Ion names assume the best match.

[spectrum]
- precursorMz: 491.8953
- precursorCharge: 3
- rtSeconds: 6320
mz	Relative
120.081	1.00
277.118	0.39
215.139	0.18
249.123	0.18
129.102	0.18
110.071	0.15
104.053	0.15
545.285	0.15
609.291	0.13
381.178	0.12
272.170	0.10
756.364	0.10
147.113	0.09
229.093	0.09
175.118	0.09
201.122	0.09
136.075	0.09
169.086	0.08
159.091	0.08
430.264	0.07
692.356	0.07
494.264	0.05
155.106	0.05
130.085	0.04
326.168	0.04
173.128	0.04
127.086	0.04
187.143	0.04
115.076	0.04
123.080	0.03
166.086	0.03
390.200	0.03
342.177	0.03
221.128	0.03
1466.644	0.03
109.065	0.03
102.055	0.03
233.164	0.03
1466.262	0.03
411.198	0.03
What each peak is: 147.113 (y1 +K) | 381.178 (y3 +SM[Oxidation]) | 494.264 (y4 +L) | 609.291 (y5 +D) | 756.364 (y6 +F) | 229.093 (b2 +NN) | 342.177 (b3 +L) | 129.102 (y1-H2O) | 130.085 (y1-NH3) | 430.264 (y4-CH4SO) | 411.198 (b4-H2O) | 173.128 (LS-CO internal) | 201.122 (LS internal) | 104.053 (Imm-M) | 120.081 (Imm-F)
Call: NNLSASMFDLSM[Oxidation]K
Match confidence: 0.99
Modifications: oxidation on M12; Molecular formula: C61H100N16O22S2; Precursor error: +0.1 ppm; Share of listed intensity explained: 52%; Taxon: Mus musculus

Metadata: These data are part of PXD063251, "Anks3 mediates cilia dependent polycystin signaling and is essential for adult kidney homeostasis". The analysed material came from Mus musculus. Experimental condition: strain: Pkd1 flox/flox; Pax8rtTA; TetOCre; material: primary kidney cell culture; extract: anti-Anks3 immunoprecipitate, 75 kDa gel band. Digestion was done with trypsin. For these measurements the instrument was Q Exactive Plus.